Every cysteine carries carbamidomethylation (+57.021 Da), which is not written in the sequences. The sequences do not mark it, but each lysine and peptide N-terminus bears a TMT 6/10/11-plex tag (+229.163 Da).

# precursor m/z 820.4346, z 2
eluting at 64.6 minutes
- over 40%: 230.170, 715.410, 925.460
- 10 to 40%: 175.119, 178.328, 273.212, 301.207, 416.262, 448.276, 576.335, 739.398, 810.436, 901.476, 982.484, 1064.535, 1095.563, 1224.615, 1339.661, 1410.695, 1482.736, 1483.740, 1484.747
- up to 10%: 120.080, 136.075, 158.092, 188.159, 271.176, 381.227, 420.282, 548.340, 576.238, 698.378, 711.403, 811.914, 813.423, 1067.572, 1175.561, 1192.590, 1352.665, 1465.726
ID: AFQYADGLEQLR (firm, 99%)
Elemental formula: C71[13C]4H115N18[15N]O22; Mass error: -1.3 ppm; Share of listed intensity explained: 83%; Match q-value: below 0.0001; Organism: Homo sapiens; Measured neutral mass: 1638.855 Da
Peak assignments:
- 175.119: y1
- 416.262: y3
- 715.410: y6
- 901.476: y8
- 1064.535: y9
- 1192.590: y10
- 1339.661: y11
- 301.207: b1
- 448.276: b2
- 576.335: b3
- 739.398: b4
- 810.436: b5
- 925.460: b6
- 982.484: b7
- 1095.563: b8
- 1224.615: b9
- 1352.665: b10
- 158.092: y1-NH3
- 271.176: y2-NH3
- 698.378: y6-NH3
- 1175.561: y10-NH3
- 273.212: a1
- 420.282: a2
- 548.340: a3
- 711.403: a4
- 1067.572: a8
- 811.914: precursor-NH3++
- 120.080: immonium F
- 136.075: immonium Y
- 230.170: tag ion

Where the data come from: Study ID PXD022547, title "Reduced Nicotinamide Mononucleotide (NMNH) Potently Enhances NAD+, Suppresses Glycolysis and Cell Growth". Organism(s): Homo sapiens. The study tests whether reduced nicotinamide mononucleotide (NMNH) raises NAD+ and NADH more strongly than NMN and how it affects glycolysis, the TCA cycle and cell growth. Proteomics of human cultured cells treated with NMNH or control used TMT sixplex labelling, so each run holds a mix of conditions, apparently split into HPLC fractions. Recorded for this sample: material: cultured cells. Proteins were cut into peptides with trypsin. Fragmentation by HCD; spectra measured on Orbitrap Fusion Lumos.